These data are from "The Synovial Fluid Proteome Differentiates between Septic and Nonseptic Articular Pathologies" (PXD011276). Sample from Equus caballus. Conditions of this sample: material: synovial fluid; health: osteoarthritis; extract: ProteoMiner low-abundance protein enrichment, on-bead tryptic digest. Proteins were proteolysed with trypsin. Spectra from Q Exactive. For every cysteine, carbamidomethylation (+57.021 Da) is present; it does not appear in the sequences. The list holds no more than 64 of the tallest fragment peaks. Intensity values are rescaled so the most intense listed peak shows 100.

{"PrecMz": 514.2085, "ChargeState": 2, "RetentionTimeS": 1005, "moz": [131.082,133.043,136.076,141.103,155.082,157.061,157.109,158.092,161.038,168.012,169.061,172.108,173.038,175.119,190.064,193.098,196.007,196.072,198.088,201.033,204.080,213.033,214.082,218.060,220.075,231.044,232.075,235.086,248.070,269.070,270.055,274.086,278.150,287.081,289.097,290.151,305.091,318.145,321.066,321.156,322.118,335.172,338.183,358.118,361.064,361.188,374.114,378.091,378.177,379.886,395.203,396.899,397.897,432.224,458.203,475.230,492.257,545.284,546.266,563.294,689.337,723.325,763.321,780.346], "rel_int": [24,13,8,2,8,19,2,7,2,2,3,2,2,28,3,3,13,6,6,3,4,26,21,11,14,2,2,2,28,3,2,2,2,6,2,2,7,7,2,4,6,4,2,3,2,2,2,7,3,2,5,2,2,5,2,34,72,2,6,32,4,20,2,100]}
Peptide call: SCGCAPGYR 0.99
Modified residues: only the fixed ones; Chemical formula: C40H62N14O14S2; Mass error: +1.3 ppm; Matched intensity: 70%; Bonds covered: 7 of 8; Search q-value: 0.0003; Species: Equus caballus; Neutral mass: 1026.402 Da; Order not shown by the fragments: S1-C2
Assigned peaks:
mz,ion
780.346,y7
492.257,y4
475.230,y4-17
563.294,y5
248.070,b2
175.119,y1
723.325,y6
220.075,a2
133.043,imm C(cam)
218.060,int(CG)
136.076,imm Y
155.082,int(PG)
158.092,y1-17
305.091,b3
378.091,int(CGC)
318.145,int(PGY)
546.266,y5-17
287.081,b3-18
395.203,y3
204.080,int(CA-28)
321.156,y2-17
190.064,int(CG-28)
378.177,y3-17
338.183,y2
763.321,y7-17
157.109,y1-18
289.097,int(GCA)
232.075,int(CA)